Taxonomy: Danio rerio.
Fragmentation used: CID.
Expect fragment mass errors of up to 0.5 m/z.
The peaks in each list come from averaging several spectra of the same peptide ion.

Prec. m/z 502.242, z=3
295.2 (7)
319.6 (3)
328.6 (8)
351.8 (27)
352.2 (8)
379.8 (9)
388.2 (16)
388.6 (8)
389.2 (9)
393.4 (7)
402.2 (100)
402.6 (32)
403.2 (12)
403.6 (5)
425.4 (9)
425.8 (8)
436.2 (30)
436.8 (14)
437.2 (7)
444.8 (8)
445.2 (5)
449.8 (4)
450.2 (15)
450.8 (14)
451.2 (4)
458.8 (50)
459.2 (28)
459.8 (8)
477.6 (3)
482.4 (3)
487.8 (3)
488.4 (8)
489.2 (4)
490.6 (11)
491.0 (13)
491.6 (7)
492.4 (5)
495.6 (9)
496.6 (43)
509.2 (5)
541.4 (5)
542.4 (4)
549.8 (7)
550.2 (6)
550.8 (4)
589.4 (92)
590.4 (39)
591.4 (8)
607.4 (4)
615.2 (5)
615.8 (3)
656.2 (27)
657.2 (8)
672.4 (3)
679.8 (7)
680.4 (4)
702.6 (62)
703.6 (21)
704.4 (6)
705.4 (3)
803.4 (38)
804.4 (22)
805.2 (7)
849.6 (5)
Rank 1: HEC(+57.02)DNFITVIEK (prob. 99%)
Formula: C65H101N17O22S
Residues the ladder does not order: H1-D4, V9-E11
Peak annotations: 402.2 [b6²⁺] | 589.4 [y5] | 702.6 [y6] | 458.8 [b7²⁺] | 496.6 [precursor-H2O³⁺] | 590.4 [y5 iso1] | 803.4 [b6] | 351.8 [y6²⁺] | 656.2 [b5] | 804.4 [b6 iso1] | 703.6 [y6 iso1] | 425.4 [y7²⁺] | 657.2 [b5 iso1] | 488.4 [y4] | 328.6 [b5²⁺] | 679.8 [b11²⁺] | 509.2 [b8²⁺] | 849.6 [y7] | 482.4 [y8²⁺]